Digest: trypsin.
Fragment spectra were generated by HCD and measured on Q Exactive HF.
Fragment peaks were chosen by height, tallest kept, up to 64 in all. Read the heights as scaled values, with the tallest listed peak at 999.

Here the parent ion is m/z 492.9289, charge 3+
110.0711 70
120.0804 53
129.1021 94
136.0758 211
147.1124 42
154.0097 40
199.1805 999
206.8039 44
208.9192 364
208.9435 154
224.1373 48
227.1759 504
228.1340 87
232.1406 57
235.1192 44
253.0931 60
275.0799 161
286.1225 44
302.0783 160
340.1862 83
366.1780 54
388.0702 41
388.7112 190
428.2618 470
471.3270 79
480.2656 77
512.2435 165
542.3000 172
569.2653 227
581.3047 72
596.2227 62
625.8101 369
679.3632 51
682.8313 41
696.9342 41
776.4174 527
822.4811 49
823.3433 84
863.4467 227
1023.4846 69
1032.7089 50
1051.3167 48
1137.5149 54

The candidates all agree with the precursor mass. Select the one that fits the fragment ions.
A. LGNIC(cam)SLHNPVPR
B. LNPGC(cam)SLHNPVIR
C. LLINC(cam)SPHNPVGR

Candidate C.

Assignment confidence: almost certain
Identified fragments:
232.1406 y2
428.2618 y4
542.3000 y5
679.3632 y6
340.1862 y6^2
776.4174 y7
388.7112 y7^2
863.4467 y8
1023.4846 y9
512.2435 y9^2
1137.5149 y10
569.2653 y10^2
625.8101 y11^2
227.1759 b2
199.1805 a2
228.1340 IN internal
235.1192 PH internal
275.0799 NC(cam) internal
110.0711 imm H